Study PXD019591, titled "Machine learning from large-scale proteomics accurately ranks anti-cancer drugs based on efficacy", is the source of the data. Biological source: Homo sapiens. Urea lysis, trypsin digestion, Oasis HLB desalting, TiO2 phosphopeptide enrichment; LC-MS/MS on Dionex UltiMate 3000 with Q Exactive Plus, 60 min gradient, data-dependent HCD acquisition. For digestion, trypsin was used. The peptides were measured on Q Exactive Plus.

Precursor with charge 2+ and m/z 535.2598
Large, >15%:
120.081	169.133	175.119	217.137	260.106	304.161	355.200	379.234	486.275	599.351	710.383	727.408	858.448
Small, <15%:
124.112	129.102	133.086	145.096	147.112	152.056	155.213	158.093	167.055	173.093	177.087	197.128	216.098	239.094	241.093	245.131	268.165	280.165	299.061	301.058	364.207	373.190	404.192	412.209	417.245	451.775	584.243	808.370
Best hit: IMQLS(ph)LER
Assignment confidence: near certain
Modifications: phosphorylation on S5
Formula: C42H77N12O16PS
Theoretical neutral mass: 1068.5039 Da
Precursor mass error: +1.1 ppm
Bond coverage: 6 of 7
Protein match: Angiomotin-like protein 1 (AMOTL1, Q8IY63)
Taxon: Homo sapiens
Neutral mass: 1068.505 Da
Order not shown by the fragments: I1-M2
Ions assigned: 158.093 y1-NH3, 175.119 y1, 217.137 a2, 245.131 b2, 260.106 internal MQ, 304.161 y2, 364.207 y6-H3PO4++, 373.190 b3, 404.192 y6-H2O++, 417.245 y3, 486.275 b4, 584.243 y4, 599.351 y5-H3PO4, 727.408 y6-H3PO4, 858.448 y7-H3PO4